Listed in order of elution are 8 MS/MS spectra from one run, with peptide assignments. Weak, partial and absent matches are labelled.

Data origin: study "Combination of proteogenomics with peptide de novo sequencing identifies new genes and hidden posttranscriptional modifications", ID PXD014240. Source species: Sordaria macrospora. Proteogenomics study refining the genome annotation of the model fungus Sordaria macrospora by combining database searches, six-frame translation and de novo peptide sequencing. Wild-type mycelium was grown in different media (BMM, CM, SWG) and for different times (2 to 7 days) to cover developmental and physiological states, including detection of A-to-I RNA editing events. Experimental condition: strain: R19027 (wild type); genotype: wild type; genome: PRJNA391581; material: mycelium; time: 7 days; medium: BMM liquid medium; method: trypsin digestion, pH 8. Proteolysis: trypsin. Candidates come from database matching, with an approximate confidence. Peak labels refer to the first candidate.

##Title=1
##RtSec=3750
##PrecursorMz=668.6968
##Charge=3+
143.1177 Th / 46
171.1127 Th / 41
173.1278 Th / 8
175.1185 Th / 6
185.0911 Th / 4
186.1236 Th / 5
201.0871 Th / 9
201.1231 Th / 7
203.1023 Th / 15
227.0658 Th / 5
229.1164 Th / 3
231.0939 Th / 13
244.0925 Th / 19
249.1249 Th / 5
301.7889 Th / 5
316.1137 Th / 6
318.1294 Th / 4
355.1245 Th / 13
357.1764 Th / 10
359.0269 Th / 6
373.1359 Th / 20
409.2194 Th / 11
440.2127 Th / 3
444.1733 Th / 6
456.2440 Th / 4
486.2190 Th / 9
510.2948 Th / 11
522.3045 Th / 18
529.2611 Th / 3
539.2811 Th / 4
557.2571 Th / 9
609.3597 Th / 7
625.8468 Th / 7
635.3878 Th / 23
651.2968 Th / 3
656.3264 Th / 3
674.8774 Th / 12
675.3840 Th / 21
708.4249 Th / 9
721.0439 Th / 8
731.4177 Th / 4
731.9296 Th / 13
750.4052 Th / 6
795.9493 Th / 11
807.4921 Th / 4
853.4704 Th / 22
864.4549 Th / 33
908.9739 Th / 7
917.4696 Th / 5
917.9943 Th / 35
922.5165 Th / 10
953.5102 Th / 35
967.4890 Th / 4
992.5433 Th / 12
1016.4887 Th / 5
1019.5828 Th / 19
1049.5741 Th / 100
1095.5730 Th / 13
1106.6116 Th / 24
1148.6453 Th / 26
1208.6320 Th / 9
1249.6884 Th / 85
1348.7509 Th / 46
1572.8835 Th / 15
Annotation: 175.1185 -> y1, 409.2194 -> y3, 522.3045 -> y4, 635.3878 -> y5, 750.4052 -> y6, 864.4549 -> y7, 992.5433 -> y8, 1049.5741 -> y9, 1148.6453 -> y10, 1249.6884 -> y11, 1348.7509 -> y12, 674.8774 -> y12^2, 731.4177 -> y13^2, 171.1127 -> b2, 656.3264 -> b6, 1572.8835 -> y14-NH3, 908.9739 -> y16-NH3^2, 143.1177 -> a2, 173.1278 -> internal VT-CO, 186.1236 -> internal GK, 201.0871 -> internal AE, 201.1231 -> internal VT, 229.1164 -> internal DI, 244.0925 -> internal DQ, 316.1137 -> internal AED, 355.1245 -> internal EDQ-H2O, 357.1764 -> internal DQI, 373.1359 -> internal EDQ, 444.1733 -> internal AEDQ, 456.2440 -> internal DQIV, 486.2190 -> internal EDQI
Candidate peptides:
#1 VAEDQIVTVGKNDILSFR | 99%
Modified residues: none | Molecular formula: C88H146N24O29 | Monoisotopic mass: 2003.0688 Da | Intensity explained: 64% | Taxon: Sordaria macrospora | Order not fixed by the main ion series: V1-A2, E3-Q5, S16-F17
Another precursor seems to contribute: TESPDVVTLFTK (2+), giving 318.1294 -> b3, 609.3597 -> y5, 708.4249 -> y6, 807.4921 -> y7, 1019.5828 -> y9, 1106.6116 -> y10

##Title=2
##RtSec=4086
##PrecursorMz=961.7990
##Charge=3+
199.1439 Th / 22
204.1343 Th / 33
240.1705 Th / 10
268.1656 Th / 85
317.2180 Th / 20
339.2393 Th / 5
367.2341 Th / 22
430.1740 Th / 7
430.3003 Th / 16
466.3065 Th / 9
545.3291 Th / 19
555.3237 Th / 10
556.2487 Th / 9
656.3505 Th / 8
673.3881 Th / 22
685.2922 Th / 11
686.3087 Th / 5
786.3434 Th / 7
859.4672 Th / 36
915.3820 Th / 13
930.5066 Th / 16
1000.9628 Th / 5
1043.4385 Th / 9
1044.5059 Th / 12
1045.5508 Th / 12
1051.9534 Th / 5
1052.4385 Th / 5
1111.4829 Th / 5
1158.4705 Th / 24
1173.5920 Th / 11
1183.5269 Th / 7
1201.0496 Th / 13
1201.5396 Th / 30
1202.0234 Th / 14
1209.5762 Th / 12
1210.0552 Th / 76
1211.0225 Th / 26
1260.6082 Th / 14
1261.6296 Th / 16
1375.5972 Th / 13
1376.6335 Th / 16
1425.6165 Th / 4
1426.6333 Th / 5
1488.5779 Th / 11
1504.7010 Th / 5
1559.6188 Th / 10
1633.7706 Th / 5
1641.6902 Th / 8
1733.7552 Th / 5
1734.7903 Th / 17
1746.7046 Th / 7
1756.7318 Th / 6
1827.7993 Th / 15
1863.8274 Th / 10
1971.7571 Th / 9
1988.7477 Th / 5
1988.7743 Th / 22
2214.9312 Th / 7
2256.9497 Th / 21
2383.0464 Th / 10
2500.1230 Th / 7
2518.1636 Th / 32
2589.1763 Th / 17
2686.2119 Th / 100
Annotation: 204.1343 -> y2, 317.2180 -> y3, 430.3003 -> y4, 545.3291 -> y5, 673.3881 -> y6, 859.4672 -> y7, 930.5066 -> y8, 1173.5920 -> y10, 199.1439 -> b2, 367.2341 -> b4, 466.3065 -> b5, 2500.1230 -> y22-NH3, 339.2393 -> a4, 268.1656 -> internal VPA, 430.1740 -> internal YHE, 556.2487 -> internal PTGYH, 685.2922 -> internal PTGYHE
Candidate peptides:
#1 VVPAVPTGYHETEQDSENAWQDLIGK | 90%
Modified residues: none | Molecular formula: C127H191N33O44 | Monoisotopic mass: 2882.3723 Da | Intensity explained: 34% | Taxon: Sordaria macrospora | Order not fixed by the main ion series: P3-A4, P6-S16, E17-N18, G25-K26

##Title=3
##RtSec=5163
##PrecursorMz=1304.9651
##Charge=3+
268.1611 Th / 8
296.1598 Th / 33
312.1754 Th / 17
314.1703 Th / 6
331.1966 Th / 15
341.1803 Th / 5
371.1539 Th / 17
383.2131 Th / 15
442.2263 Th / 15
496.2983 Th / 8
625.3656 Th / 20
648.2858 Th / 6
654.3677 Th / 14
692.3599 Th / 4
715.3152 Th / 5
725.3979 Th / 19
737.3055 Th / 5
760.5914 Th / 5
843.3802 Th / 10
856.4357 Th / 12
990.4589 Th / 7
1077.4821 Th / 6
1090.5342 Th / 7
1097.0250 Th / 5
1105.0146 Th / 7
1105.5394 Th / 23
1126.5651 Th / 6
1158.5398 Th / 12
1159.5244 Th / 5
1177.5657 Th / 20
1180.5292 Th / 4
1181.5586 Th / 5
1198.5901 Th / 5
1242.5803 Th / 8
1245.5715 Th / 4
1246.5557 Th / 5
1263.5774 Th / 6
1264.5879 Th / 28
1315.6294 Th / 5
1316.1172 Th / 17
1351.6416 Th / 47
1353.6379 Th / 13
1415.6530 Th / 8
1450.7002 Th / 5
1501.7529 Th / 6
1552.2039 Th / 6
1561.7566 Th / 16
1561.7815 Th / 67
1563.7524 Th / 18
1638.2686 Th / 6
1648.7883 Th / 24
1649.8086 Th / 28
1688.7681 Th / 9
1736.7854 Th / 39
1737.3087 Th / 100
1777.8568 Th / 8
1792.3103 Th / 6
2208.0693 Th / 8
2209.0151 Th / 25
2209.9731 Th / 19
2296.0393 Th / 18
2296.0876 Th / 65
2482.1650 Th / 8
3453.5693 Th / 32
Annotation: 312.1754 -> y2, 383.2131 -> y3, 496.2983 -> y4, 654.3677 -> y6, 725.3979 -> y7, 856.4357 -> y8, 1090.5342 -> y10, 1177.5657 -> y11, 1264.5879 -> y12, 1351.6416 -> y13, 1561.7815 -> y15, 1648.7883 -> y16, 2209.0151 -> y21, 1105.0146 -> y21^2, 2296.0876 -> y22, 2482.1650 -> y24, 314.1703 -> b3, 442.2263 -> b4, 3453.5693 -> y34-H2O, 296.1598 -> b3-H2O, 371.1539 -> internal PTGD
Candidate peptides:
#1 EIAQPTGDTTAAQFSVSPSTFQSPISSSSFMASALAHR | 90%
Modified residues: none | Molecular formula: C169H262N46O59S | Monoisotopic mass: 3911.8636 Da | Intensity explained: 48% | Taxon: Sordaria macrospora | Order not fixed by the main ion series: E1-A3, P5-F14, S15-V16, P18-Q22, P24-I25, S29-F30, S33-A34, H37-R38

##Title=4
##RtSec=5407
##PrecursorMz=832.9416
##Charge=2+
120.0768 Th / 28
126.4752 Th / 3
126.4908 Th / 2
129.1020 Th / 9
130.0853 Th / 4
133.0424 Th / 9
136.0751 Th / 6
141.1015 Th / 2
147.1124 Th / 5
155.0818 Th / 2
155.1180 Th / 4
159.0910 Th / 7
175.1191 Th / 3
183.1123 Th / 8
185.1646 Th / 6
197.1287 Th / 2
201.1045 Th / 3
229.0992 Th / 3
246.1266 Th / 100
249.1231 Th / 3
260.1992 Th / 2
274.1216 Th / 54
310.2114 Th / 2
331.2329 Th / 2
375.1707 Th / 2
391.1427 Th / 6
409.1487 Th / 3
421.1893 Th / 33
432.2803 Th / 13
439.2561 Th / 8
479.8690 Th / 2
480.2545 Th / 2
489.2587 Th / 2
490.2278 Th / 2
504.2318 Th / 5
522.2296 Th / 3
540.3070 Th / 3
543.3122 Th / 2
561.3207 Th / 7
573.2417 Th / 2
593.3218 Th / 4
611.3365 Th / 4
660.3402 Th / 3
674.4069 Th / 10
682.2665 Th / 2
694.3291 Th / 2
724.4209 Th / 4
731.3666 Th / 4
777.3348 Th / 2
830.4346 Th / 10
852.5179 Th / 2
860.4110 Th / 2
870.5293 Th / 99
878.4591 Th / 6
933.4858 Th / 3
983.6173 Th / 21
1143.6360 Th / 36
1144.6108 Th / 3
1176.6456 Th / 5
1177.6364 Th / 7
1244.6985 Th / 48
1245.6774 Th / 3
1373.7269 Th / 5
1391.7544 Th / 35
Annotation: 147.1124 -> y1, 260.1992 -> y2, 331.2329 -> y3, 432.2803 -> y4, 561.3207 -> y5, 674.4069 -> y6, 870.5293 -> y8, 983.6173 -> y9, 1143.6360 -> y10, 1244.6985 -> y11, 1391.7544 -> y12, 274.1216 -> b2, 421.1893 -> b3, 682.2665 -> b5, 129.1020 -> y1-H2O, 130.0853 -> y1-NH3, 543.3122 -> y5-H2O, 852.5179 -> y8-H2O, 777.3348 -> b6-H2O, 133.0424 -> a1, 246.1266 -> a2, 197.1287 -> internal PV, 249.1231 -> internal FT, 310.2114 -> internal LPV, 375.1707 -> internal TC[Carbamidomethyl]L, 439.2561 -> internal PVLE, 611.3365 -> internal PVLETA
Candidate peptides:
#1 C[Carbamidomethyl]LFTC[Carbamidomethyl]LPVLETALK | 99%
Modified residues: carbamidomethylation on C1 and carbamidomethylation on C5 | Molecular formula: C75H125N17O21S2 | Monoisotopic mass: 1663.8677 Da | Intensity explained: 76% | Taxon: Sordaria macrospora | Order not fixed by the main ion series: C1-L2, P7-V8

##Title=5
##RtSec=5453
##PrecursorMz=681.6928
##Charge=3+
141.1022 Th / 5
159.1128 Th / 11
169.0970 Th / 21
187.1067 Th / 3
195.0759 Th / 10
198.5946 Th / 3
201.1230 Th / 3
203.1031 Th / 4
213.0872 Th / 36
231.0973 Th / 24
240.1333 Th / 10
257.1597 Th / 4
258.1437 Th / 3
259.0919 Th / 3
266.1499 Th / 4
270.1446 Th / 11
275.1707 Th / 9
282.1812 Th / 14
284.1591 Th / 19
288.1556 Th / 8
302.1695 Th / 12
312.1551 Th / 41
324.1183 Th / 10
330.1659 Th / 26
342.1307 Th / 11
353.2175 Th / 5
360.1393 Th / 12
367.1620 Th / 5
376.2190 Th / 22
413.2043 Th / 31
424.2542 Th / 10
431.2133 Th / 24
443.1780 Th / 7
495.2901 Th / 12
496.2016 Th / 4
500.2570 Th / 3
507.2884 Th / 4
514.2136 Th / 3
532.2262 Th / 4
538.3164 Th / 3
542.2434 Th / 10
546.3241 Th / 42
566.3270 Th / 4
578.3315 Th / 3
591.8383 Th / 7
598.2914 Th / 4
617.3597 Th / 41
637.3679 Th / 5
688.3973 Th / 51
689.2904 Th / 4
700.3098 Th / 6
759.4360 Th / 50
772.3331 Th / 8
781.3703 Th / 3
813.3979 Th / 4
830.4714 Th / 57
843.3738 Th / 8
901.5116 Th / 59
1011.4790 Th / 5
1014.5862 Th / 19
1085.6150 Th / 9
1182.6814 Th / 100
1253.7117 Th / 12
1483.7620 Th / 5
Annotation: 275.1707 -> y2, 376.2190 -> y3, 546.3241 -> y5, 617.3597 -> y6, 688.3973 -> y7, 759.4360 -> y8, 830.4714 -> y9, 901.5116 -> y10, 1014.5862 -> y11, 1085.6150 -> y12, 1182.6814 -> y13, 591.8383 -> y13^2, 1253.7117 -> y14, 231.0973 -> b2, 330.1659 -> b3, 431.2133 -> b4, 689.2904 -> b6, 257.1597 -> y2-H2O, 258.1437 -> y2-NH3, 213.0872 -> b2-H2O, 312.1551 -> b3-H2O, 413.2043 -> b4-H2O, 542.2434 -> b5-H2O, 772.3331 -> b7-H2O, 843.3738 -> b8-H2O, 203.1031 -> a2, 302.1695 -> a3, 141.1022 -> internal AP-CO, 159.1128 -> internal SV-CO, 169.0970 -> internal AP, 187.1067 -> internal SV, 201.1230 -> internal VT, 240.1333 -> internal APA, 259.0919 -> internal EE, 270.1446 -> internal TAP, 282.1812 -> internal PAL, 288.1556 -> internal SVT, 342.1307 -> internal TEE-H2O, 353.2175 -> internal APAL, 360.1393 -> internal TEE, 424.2542 -> internal PALAA, 495.2901 -> internal PALAAA
Candidate peptides:
#1 [Acetyl]-TSVTEETAPALAAAAAGLTQK | 99%
Modified residues: acetylation on the N-terminus | Molecular formula: C87H147N23O33 | Monoisotopic mass: 2042.0532 Da | Intensity explained: 88% | Taxon: Sordaria macrospora | Order not fixed by the main ion series: T1-S2, G17-L18, Q20-K21

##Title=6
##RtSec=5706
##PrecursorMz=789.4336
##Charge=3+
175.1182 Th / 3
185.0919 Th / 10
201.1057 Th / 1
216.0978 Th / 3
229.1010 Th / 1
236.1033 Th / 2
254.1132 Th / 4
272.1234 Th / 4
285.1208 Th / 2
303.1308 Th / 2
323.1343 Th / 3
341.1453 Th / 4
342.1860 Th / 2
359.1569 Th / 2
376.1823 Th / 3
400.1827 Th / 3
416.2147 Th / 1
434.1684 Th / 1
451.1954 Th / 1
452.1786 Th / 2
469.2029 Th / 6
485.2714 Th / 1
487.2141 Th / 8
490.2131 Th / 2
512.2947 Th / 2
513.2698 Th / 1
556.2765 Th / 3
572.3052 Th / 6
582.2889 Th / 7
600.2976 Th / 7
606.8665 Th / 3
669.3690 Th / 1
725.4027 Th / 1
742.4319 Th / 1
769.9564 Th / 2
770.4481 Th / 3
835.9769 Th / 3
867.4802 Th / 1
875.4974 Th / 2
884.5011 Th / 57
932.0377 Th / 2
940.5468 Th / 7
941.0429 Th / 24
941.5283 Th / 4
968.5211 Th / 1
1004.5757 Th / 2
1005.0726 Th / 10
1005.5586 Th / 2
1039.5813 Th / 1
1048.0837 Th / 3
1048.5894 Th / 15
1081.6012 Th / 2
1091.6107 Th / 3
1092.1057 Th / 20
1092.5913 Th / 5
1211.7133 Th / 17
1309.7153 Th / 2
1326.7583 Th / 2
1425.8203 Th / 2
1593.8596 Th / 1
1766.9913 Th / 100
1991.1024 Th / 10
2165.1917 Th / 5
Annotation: 175.1182 -> y1, 742.4319 -> y7, 884.5011 -> y9, 1211.7133 -> y12, 1326.7583 -> y13, 1425.8203 -> y14, 769.9564 -> y15^2, 1766.9913 -> y17, 940.5468 -> y18^2, 1004.5757 -> y19^2, 1048.0837 -> y20^2, 1091.6107 -> y21^2, 185.0919 -> b2, 272.1234 -> b3, 359.1569 -> b4, 487.2141 -> b5, 600.2976 -> b6, 512.2947 -> y4-NH3, 725.4027 -> y7-NH3, 867.4802 -> y9-NH3, 968.5211 -> y10-NH3, 1081.6012 -> y11-NH3, 1309.7153 -> y13-NH3, 875.4974 -> y17-NH3^2, 932.0377 -> y18-NH3^2, 1991.1024 -> y19-NH3, 1039.5813 -> y20-NH3^2, 2165.1917 -> y21-NH3, 254.1132 -> b3-H2O, 341.1453 -> b4-H2O, 469.2029 -> b5-H2O, 582.2889 -> b6-H2O, 572.3052 -> a6, 201.1057 -> internal PM-CO, 216.0978 -> internal SQ, 229.1010 -> internal PM, 285.1208 -> internal SSQ-H2O, 303.1308 -> internal SSQ, 342.1860 -> internal LPM, 400.1827 -> internal PSSQ, 416.2147 -> internal SSQL, 513.2698 -> internal PSSQL, 556.2765 -> internal PMLVD
Candidate peptides:
#1 SPSSQLPMLVDLLTAAGGVPTRR | 99%
Modified residues: none | Molecular formula: C102H176N30O32S | Monoisotopic mass: 2365.2788 Da | Intensity explained: 75% | Taxon: Sordaria macrospora | Order not fixed by the main ion series: S1-P2, P7-M8, L12-T14, G17-R22

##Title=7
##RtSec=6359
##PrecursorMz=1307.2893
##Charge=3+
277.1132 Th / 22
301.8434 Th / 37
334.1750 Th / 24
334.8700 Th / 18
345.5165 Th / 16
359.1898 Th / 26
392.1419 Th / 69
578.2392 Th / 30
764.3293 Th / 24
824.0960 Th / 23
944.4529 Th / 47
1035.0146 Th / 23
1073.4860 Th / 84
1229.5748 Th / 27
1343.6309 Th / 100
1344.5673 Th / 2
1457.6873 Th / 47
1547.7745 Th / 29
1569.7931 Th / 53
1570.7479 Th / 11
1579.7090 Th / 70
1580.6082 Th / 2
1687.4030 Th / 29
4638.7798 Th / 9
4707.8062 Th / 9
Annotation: 359.1898 -> y3, 1073.4860 -> y10, 1229.5748 -> y12, 1343.6309 -> y13, 1569.7931 -> y15, 334.1750 -> b3, 578.2392 -> b5, 764.3293 -> b6, 392.1419 -> internal FED
Candidate peptides:
#1 SVFEDWPLM[Oxidation]LESGEAPSMTNILINGVGQFGSHTPDK | 35%
#2 SVFEDWPLMLESGEAPSM[Oxidation]TNILINGVGQFGSHTPDK | 25%
Localization is not certain.

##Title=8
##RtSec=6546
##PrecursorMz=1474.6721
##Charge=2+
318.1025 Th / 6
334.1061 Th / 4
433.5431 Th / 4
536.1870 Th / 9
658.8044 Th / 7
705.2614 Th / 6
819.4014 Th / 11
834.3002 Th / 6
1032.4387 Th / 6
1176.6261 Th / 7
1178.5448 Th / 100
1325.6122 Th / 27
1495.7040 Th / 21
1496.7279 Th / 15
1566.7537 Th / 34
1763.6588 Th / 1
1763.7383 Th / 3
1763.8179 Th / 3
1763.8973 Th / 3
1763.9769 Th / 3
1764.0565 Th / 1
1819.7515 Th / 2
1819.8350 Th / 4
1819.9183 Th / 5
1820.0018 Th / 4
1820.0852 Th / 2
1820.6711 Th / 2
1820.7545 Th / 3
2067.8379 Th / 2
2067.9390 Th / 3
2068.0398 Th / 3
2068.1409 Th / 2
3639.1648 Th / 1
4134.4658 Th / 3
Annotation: 819.4014 -> y7, 1178.5448 -> y10, 1325.6122 -> y11, 1495.7040 -> y13, 1566.7537 -> y14, 1819.9183 -> y17, 2068.0398 -> y19, 334.1061 -> b3, 536.1870 -> b5, 705.2614 -> internal PFDTED
Candidate peptides:
#1 DM[Oxidation]AMASEETFGPVAGLFPFDTEDEVVK | 65%
#2 DMAM[Oxidation]ASEETFGPVAGLFPFDTEDEVVK | 25%
Localization is not certain.
Taxon: Sordaria macrospora